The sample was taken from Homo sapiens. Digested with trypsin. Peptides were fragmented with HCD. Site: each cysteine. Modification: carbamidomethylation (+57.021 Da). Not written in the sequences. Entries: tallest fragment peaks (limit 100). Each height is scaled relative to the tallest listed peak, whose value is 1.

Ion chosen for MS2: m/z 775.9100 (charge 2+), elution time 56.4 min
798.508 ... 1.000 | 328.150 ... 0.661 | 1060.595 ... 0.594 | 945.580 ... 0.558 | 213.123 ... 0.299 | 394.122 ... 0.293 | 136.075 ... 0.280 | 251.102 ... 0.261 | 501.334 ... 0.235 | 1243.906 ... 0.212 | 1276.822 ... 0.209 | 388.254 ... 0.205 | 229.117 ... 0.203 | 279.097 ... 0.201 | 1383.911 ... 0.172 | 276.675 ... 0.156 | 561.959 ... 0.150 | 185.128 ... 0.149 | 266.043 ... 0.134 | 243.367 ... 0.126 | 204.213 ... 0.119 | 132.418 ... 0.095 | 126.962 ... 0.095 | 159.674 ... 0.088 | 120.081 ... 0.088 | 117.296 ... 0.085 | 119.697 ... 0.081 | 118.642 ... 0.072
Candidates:
1. (+42.01)-GIDYDFPSLILQK (99%)
PTMs: acetylation on the N-terminus
Molecular formula: C73H111N15O22
Monoisotopic mass: 1549.8028 Da
Cleavages seen: 7 of 12
From protein: MKI67 FHA domain-interacting nucleolar phosphoprotein (NIFK, Q9BYG3)
Location: 180-192
Species: Homo sapiens
Observed mass: 1549.805 Da
Residues the ladder does not order: G1-I2, P7-L9, L11-K13
Annotation: 388.25 y3, 501.33 y4, 798.51 y7, 945.58 y8, 1060.60 y9, 213.12 b2, 328.15 b3, 185.13 a2, 229.12 int. ID, 251.10 int. DY-CO, 279.10 int. DY, 394.12 int. DYD, 120.08 immonium F, 136.08 immonium Y